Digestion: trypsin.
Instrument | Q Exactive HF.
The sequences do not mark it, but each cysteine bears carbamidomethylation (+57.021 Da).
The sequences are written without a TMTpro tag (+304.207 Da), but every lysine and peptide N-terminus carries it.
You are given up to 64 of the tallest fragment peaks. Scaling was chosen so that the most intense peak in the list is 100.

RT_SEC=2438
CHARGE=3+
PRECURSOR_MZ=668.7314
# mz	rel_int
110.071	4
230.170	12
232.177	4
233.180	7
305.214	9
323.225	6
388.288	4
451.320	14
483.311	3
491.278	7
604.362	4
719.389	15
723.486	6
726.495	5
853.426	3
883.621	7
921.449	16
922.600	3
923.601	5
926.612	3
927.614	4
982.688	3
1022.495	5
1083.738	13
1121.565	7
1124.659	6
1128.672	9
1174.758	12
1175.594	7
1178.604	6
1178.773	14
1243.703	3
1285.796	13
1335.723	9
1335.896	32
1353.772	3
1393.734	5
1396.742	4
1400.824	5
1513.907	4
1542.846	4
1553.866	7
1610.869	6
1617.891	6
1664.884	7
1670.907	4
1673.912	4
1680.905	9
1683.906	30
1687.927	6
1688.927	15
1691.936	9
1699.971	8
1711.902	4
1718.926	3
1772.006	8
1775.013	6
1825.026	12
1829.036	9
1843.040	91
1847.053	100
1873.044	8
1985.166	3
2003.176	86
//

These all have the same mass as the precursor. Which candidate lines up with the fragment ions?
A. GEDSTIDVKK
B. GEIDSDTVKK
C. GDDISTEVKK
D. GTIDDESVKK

Which one? B, GEIDSDTVKK. How many b and y ions does each candidate match? 8 for A, 14 for B, 6 for C and 6 for D.

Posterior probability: 0.99
Peak assignments:
| m/z | ion |
|---|---|
| 305.214 | cleaved tag |
| 451.320 | y1 |
| 491.278 | b2 |
| 604.362 | b3 |
| 719.389 | b4 |
| 883.621 | y2 |
| 921.449 | b6 |
| 982.688 | y3 |
| 1022.495 | b7 |
| 1083.738 | y4 |
| 1121.565 | b8 |
| 1285.796 | y6 |
| 1400.824 | y7 |
| 1513.907 | y8 |
| 1553.866 | b9 |